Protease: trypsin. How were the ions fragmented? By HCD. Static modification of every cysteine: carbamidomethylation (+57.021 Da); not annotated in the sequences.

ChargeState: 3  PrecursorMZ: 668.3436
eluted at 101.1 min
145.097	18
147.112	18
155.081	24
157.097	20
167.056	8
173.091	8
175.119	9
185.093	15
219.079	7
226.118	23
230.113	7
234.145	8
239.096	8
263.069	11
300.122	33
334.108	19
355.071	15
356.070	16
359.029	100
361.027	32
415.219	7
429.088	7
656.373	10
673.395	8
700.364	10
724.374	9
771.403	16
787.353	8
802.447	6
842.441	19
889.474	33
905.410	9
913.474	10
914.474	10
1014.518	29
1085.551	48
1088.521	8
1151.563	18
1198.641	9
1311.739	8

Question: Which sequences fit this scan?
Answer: ATAM[Oxidation]DSVLIATAAAHDTLSK (prob. 99%)

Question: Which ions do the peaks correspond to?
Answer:
147.11,y1
234.15,y2
700.36,y6
771.40,y7
842.44,y8
913.47,y9
1014.52,y10
1085.55,y11
1198.64,y12
1311.74,y13
656.37,y13++
173.09,b2
155.08,b2-H2O
226.12,b3-H2O
787.35,b8-H2O
145.10,a2
334.11,int AM[Oxidation]D
415.22,int DSVL
914.47,y9 iso1

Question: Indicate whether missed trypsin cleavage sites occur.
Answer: No.

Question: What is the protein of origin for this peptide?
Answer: MurD protein (murD, Q6MRM3, Bdellovibrio bacteriovorus), residues 294 to 313.